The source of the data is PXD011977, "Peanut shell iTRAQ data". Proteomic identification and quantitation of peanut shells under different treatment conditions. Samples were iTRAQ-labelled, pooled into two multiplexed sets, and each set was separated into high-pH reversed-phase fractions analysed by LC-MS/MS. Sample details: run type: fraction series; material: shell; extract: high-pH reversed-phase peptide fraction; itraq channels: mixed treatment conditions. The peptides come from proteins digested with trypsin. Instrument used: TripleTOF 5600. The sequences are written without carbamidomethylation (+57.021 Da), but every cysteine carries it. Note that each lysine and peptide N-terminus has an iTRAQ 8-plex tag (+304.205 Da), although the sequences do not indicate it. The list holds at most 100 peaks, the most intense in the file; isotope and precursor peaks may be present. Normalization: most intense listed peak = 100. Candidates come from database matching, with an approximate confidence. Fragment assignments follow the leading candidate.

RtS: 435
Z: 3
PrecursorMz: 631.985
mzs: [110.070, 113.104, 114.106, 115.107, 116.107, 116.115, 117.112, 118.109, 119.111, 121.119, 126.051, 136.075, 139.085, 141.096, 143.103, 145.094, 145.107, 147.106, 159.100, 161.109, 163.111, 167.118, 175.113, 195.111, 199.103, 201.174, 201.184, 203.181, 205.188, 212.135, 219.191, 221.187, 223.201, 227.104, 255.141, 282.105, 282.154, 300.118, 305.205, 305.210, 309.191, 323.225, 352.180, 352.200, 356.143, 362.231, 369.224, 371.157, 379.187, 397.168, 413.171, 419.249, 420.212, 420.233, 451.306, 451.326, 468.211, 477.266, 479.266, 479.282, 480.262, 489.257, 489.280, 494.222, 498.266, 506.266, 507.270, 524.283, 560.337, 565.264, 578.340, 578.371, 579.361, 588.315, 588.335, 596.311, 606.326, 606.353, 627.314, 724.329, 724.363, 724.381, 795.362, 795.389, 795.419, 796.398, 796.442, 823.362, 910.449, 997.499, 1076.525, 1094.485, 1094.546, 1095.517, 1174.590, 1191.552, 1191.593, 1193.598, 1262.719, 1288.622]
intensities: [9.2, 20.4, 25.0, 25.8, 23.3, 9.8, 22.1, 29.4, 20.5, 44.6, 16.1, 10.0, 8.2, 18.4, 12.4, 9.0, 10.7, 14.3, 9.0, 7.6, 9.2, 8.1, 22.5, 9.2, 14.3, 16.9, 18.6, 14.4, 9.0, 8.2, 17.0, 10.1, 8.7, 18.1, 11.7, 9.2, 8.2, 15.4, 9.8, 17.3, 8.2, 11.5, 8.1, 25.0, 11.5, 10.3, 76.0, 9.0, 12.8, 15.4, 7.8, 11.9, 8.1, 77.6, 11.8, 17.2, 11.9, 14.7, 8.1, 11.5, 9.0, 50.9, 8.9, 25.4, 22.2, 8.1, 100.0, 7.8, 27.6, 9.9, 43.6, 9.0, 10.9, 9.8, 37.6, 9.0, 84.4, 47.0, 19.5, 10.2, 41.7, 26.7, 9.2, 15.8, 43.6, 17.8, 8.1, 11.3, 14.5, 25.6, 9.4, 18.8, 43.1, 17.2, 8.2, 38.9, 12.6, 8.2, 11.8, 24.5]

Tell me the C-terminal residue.
Arginine [R].

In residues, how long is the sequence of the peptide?
15 residues in total.

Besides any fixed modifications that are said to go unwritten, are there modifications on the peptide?
Modifications to report: none.

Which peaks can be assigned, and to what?
y3 369.22
y4 498.27
y5 627.31
y6 724.36
y7 795.39
y11 1191.55
y12 1288.62
b1 420.23
b2 507.27
b3 606.33
y2-NH3 255.14
y3-NH3 352.20
y4-H2O 480.26
b2-H2O 489.26
b3-H2O 588.34
a2 479.28
a3 578.34
internal PSD-H2O 282.11
internal PSD 300.12
internal PEE 356.14
internal PSDA 371.16
internal PPSD 397.17
internal PPPSD 494.22
whole tag 305.21
tag reporter 113.10
tag reporter 114.11
tag reporter 115.11
tag reporter 116.11
tag reporter 116.12
tag reporter 117.11
tag reporter 118.11
tag reporter 119.11
tag reporter 121.12

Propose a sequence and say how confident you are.
DSVPPPSDAPEEPPR, 99%

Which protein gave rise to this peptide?
Uncharacterized protein (Ahy_B04g069535, A0A444ZCV9), residues 102 to 116 (shared; other genes: 1).

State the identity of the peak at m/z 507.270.
Identity of m/z 507.270: b2 - the first 2 residues (DS), charge 1+.

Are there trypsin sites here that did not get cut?
Missed cleavages: none.

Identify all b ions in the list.
b1, b2 and b3.